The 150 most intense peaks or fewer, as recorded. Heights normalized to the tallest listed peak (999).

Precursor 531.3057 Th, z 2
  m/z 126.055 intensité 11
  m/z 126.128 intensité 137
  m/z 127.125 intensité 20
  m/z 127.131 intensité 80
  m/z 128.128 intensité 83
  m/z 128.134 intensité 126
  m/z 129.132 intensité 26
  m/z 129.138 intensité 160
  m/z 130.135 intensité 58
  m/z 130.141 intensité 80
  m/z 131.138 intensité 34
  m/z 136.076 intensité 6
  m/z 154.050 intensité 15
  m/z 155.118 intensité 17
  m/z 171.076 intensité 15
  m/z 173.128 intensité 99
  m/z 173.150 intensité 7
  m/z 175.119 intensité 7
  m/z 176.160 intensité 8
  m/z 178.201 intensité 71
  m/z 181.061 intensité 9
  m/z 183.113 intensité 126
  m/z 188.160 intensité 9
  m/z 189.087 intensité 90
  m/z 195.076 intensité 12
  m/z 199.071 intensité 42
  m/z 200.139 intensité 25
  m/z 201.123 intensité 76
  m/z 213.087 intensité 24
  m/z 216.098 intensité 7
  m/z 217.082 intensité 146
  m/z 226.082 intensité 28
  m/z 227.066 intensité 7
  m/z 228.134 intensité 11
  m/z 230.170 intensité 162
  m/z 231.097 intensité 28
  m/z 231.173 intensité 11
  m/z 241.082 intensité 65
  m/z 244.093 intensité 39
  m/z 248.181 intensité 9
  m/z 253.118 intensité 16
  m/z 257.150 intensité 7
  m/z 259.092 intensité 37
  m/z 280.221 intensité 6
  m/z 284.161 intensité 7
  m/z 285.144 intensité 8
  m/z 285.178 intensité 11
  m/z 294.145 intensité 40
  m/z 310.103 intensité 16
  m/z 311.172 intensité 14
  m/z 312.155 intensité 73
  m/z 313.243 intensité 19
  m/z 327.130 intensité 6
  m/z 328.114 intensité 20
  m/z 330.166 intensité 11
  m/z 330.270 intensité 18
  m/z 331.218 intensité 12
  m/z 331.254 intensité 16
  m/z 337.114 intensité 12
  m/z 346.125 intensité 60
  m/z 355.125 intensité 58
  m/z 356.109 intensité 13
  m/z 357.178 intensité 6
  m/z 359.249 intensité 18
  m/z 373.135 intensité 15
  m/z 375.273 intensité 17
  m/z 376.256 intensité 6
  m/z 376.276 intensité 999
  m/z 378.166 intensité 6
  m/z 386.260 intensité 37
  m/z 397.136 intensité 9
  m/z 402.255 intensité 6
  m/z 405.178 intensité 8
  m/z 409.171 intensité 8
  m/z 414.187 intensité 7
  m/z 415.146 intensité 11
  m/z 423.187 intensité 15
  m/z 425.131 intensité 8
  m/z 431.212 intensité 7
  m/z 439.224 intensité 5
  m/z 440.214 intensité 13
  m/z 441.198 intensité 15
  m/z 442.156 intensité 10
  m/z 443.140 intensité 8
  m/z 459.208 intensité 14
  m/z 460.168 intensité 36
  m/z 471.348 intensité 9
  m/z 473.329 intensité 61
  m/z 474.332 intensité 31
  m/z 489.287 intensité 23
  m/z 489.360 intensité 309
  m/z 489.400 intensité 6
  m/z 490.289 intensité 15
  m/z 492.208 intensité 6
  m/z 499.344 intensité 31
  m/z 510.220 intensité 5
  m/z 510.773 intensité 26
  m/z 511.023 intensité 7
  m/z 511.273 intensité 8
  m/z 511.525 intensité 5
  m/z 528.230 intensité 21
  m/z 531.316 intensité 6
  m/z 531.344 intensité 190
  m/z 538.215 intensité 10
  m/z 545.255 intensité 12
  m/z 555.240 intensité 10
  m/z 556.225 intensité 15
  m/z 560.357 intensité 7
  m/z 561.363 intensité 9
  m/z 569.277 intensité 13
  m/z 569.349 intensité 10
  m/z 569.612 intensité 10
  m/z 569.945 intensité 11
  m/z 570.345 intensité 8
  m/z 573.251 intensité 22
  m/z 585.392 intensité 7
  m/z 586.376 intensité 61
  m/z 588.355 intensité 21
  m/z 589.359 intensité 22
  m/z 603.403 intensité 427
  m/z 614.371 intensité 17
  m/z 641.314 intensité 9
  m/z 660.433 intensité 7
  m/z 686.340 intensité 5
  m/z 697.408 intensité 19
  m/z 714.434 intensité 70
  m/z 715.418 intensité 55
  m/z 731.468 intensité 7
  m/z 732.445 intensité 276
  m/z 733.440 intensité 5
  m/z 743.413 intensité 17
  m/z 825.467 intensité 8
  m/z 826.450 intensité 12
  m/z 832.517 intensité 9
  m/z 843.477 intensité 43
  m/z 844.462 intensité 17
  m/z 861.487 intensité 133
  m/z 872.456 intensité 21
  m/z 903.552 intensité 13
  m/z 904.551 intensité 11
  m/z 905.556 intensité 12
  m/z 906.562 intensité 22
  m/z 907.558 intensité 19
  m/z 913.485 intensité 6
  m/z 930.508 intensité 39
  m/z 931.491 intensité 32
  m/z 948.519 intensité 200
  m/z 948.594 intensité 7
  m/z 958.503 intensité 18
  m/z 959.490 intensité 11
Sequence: ISEENIK[TMT6plex]
P(correct): 95%
Not ruled out: -
Mods: a TMT 6/10/11-plex tag on K7 | Calculated monoisotopic mass: 1060.5967 Da | Share of listed intensity explained: 77% | Observed mass: 1060.597 Da
Peak labels: 126.128 reporter ion, 127.125 reporter ion, 127.131 reporter ion, 128.128 reporter ion, 128.134 reporter ion, 129.132 reporter ion, 129.138 reporter ion, 130.135 reporter ion, 130.141 reporter ion, 131.138 reporter ion, 173.128 a2, 183.113 b2-H2O, 189.087 int(SE-CO), 199.071 int(SE-H2O), 200.139 int(NI-CO), 201.123 b2, 216.098 int(EN-CO), 217.082 int(SE), 226.082 int(EN-H2O), 228.134 int(NI), 230.170 cleaved tag, 231.097 int(EE-CO), 231.173 cleaved tag+i, 241.082 int(EE-H2O), 244.093 int(EN), 259.092 int(EE), 312.155 b3-H2O, 328.114 int(SEE-H2O), 330.166 b3, 346.125 int(SEE), 355.125 int(EEN-H2O), 357.178 int(ENI), 359.249 y1-NH3, 373.135 int(EEN), 376.276 y1, 431.212 a4, 441.198 b4-H2O, 459.208 b4, 460.168 int(SEEN), 471.348 y2-H2O, 489.360 y2, 545.255 a5, 555.240 b5-H2O, 556.225 b5-NH3, 573.251 b5, 585.392 y3-H2O, 586.376 y3-NH3, 603.403 y3, 686.340 b6, 714.434 y4-H2O, 715.418 y4-NH3, 732.445 y4, 843.477 y5-H2O, 844.462 y5-NH3, 861.487 y5, 930.508 y6-H2O, 931.491 y6-NH3, 948.519 y6

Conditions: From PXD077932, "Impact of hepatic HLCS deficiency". Origin (species): Mus musculus. Sample details: run type: fraction series; material: liver; genotype: Hlcs floxed; time: 24 h fasted; tmt mix: eGFP-injected control and iCre-injected Hlcs liver knockout; fraction: 4. Proteins were subjected to digestion with trypsin. Acquisition details: instrument Orbitrap Fusion Lumos, fragmentation HCD.